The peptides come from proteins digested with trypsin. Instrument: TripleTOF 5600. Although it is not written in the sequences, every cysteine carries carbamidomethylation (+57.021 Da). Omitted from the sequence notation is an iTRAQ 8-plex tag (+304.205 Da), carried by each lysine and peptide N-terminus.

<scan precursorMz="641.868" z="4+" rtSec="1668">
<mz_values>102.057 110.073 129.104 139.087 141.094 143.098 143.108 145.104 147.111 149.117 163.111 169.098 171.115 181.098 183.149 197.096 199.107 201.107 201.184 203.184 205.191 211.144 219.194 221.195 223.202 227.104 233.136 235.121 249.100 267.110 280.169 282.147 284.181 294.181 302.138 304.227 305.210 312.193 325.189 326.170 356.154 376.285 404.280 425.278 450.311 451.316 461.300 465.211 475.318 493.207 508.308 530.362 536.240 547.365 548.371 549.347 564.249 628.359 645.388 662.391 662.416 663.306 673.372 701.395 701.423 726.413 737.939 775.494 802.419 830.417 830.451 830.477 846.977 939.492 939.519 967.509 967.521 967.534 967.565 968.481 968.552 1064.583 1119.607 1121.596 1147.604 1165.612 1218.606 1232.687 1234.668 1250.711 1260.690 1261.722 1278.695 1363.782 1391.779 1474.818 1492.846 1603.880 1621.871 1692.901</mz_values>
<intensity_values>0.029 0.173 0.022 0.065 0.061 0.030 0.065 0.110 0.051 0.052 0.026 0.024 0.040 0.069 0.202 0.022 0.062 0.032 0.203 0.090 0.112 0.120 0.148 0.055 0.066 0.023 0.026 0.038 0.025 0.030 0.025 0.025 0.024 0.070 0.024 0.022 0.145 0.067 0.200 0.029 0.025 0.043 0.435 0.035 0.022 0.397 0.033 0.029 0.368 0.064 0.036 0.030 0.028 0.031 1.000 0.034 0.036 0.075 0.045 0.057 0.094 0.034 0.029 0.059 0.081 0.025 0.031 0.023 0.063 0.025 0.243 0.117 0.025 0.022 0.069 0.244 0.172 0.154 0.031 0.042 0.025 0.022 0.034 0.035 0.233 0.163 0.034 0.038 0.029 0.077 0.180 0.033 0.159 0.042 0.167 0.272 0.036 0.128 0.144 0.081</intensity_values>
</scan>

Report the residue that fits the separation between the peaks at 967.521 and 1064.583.
Gap of 97.062 observed, consistent with residue mass 97.053 for proline (P).

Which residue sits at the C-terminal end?
Lysine [K].

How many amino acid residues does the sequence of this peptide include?
It has 18 residues.

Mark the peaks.
451.32 y1; 548.37 y2; 662.42 y3; 775.49 y4; 404.28 b1; 475.32 b2; 701.42 b4; 830.45 b5; 967.52 b6; 1064.58 b7; 1165.61 b8; 1278.70 b9; 1391.78 b10; 1492.85 b11; 1621.87 b12; 1692.90 b13; 530.36 y2-H2O; 645.39 y3-NH3; 1147.60 b8-H2O; 1260.69 b9-H2O; 1474.82 b11-H2O; 1603.88 b12-H2O; 376.29 a1; 939.52 a6; 1363.78 a10; 169.10 AP internal; 181.10 PT-H2O internal; 183.15 PL-CO internal; 199.11 PT internal; 211.14 PL internal; 227.10 PE internal; 267.11 EH internal; 294.18 PTL-H2O internal; 312.19 PTL internal; 325.19 PLN internal; 425.28 PTLL internal; 465.21 EHPT internal; 493.21 PEEH internal; 110.07 H immonium; 305.21 cleaved tag

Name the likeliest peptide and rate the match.
1) VAPEEHPTLLTEAPLNPK: high, 99%

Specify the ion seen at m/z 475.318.
You are looking at b2 at m/z 475.318, which corresponds to the first 2 residues (VA), charge 1+.